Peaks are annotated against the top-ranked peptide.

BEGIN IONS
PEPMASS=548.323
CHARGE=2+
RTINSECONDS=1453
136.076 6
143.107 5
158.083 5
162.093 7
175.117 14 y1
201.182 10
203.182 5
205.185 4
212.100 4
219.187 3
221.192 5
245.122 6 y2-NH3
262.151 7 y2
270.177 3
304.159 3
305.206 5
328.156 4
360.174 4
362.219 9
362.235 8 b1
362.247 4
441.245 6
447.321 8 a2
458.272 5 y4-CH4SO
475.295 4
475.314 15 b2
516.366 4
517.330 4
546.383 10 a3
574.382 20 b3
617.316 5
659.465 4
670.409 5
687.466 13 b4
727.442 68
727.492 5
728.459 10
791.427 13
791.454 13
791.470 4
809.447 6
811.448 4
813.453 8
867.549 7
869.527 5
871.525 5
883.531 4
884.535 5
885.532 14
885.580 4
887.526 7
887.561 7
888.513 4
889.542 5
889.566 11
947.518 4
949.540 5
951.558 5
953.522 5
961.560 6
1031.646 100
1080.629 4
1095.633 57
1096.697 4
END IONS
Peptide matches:
- (itraq8)-GLVLM(ox)SR (very strong, 99%)
Molecular formula: C40[13C]7H86N13[15N]O13S
Share of listed intensity explained: 17%
Bonds covered: 6 of 6
Protein: Calnexin (CANX, A0ABI7ZKC6)
Species: Felis catus
Neutral mass: 1094.631 Da
Residues the ladder does not order: none

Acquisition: Sample species: Felis catus. Experimental condition: time: 7 days post-infection. Enzymatic digestion was performed using trypsin. The peptides were measured on TripleTOF 5600.